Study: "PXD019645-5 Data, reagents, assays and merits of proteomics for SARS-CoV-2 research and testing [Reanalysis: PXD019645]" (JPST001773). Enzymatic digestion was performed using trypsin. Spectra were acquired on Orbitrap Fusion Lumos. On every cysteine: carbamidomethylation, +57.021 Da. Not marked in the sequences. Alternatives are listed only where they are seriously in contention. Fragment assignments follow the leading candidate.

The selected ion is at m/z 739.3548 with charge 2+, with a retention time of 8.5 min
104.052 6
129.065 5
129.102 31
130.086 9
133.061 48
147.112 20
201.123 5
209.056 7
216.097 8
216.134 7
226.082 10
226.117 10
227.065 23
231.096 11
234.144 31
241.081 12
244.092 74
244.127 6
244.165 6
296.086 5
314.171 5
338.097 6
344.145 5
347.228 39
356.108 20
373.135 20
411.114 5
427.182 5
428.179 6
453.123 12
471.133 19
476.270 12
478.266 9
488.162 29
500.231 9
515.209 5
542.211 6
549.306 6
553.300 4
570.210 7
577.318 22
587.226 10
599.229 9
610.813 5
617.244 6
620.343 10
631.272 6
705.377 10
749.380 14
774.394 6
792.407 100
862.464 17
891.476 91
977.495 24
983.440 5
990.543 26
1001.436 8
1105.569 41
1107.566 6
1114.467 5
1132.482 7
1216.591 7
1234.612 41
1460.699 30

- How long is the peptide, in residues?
  A total of 13 residues.

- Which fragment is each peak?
  147.11 -> y1; 347.23 -> y3; 476.27 -> y4; 577.32 -> y5; 705.38 -> y6; 792.41 -> y7; 891.48 -> y8; 990.54 -> y9; 1105.57 -> y10; 1234.61 -> y11; 244.09 -> b2; 373.14 -> b3; 488.16 -> b4; 587.23 -> b5; 129.10 -> y1-H2O; 130.09 -> y1-NH3; 774.39 -> y7-H2O; 1216.59 -> y11-H2O; 226.08 -> b2-H2O; 227.07 -> b2-NH3; 356.11 -> b3-NH3; 471.13 -> b4-NH3; 216.10 -> a2; 201.12 -> int. SL; 231.10 -> int. TE; 314.17 -> int. DVV; 344.15 -> int. EDV

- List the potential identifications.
  1. DQEDVVSQTESLK	high, 95%

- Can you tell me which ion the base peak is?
  You are looking at y7 at m/z 792.407, which corresponds to the last 7 residues (SQTESLK), charge 1+.

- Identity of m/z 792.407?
  m/z 792.407 is labelled y7, which refers to the last 7 residues (SQTESLK), charge 1+.

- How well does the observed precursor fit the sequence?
  Error in ppm: +0.4 (calculated m/z 739.3545).

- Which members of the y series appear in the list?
  y1, y3, y4, y5, y6, y7, y8, y9, y10 and y11.